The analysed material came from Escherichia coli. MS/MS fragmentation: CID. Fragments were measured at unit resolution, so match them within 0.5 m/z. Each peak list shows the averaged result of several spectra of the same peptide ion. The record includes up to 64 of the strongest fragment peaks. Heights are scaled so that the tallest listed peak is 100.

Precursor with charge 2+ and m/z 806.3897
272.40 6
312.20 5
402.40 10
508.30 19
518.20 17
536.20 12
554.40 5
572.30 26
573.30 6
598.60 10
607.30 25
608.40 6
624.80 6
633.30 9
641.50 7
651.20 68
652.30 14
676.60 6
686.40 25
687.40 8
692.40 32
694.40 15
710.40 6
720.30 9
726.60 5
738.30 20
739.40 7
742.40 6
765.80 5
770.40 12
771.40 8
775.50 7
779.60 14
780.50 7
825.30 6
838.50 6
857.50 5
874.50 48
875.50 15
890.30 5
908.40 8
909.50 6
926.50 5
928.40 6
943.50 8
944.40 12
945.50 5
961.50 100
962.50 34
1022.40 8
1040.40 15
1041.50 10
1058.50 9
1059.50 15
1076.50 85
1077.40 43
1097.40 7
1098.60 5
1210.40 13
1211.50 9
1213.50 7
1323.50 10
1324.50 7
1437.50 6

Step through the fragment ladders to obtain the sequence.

The precursor, m/z 806.3897 with charge state 2+, has neutral mass 1610.765 Da.

Series: y; read from: C-terminus; start: water plus a proton (19.018):
y 402.40: +383.38 = a gap that this step does not resolve
y 572.30: +169.90 = perhaps A + V, or G + L/I (order unknown)
y 686.40: +114.10 = N
y 874.50: +188.10 = perhaps G + M, or S + T (order unknown)
y 961.50: +87.00 = S
y 1076.50: +115.00 = D
y 1213.50: +137.00 = H
Spacing between the final y ion and MH+: 398.27 = a gap that this step does not resolve

b series, read from the N-terminus, beginning at a proton (1.007):
b 312.20: +311.19 = a gap that this step does not resolve
b 536.20: +224.00 = perhaps H + S (order unknown)
b 651.20: +115.00 = D
b 738.30: +87.10 = S
b 825.30: +87.00 = S
b 926.50: +101.20 = T
b 1040.40: +113.90 = N
b 1097.40: +57.00 = G
b 1210.40: +113.00 = L/I
b 1323.50: +113.10 = L/I
b 1437.50: +114.00 = N
End of the b ladder to MH+ - H2O: 156.26 = R

Across the two ladders, b 312.20 to the complement of y 1213.50: 87.08 = S

Sequence with mass gaps: {311.19}SHDSSTNGLLNR. L stands for leucine or isoleucine, which have the same mass.

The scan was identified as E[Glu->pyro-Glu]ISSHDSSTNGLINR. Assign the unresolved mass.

- E[Glu->pyro-Glu]IS: calculated 311.148, observed 311.19
Total: 1610.765 Da calculated, 1610.765 Da from the precursor.

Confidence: secure, 99%
Fragment ions: b(3) = 312.20 | y(3) = 402.40 | a(5) = 508.30 | b(5)-H2O = 518.20 | b(5) = 536.20 | y(5)-H2O = 554.40 | y(5) = 572.30 | y(5) 13C = 573.30 | y(11)^2+ = 607.30 | b(6)-H2O = 633.30 | b(6) = 651.20 | b(6) 13C = 652.30 | y(6) = 686.40 | y(6) 13C = 687.40 | y(13)^2+ = 694.40 | b(7)-H2O = 720.30 | b(7) = 738.30 | b(7) 13C = 739.40 | y(7)-NH3 = 770.40 | b(8) = 825.30 | y(8)-NH3 = 857.50 | y(8) = 874.50 | y(8) 13C = 875.50 | b(9)-H2O = 908.40 | b(9) = 926.50 | y(9)-H2O = 943.50 | y(9)-NH3 = 944.40 | y(9)-NH3 13C = 945.50 | y(9) = 961.50 | y(9) 13C = 962.50 | b(10)-H2O = 1022.40 | b(10) = 1040.40 | b(10) 13C = 1041.50 | y(10)-H2O = 1058.50 | y(10)-NH3 = 1059.50 | y(10) = 1076.50 | y(10) 13C = 1077.40 | b(11) = 1097.40 | b(11) 13C = 1098.60 | b(12) = 1210.40 | b(12) 13C = 1211.50 | y(11) = 1213.50 | b(13) = 1323.50 | b(13) 13C = 1324.50 | b(14) = 1437.50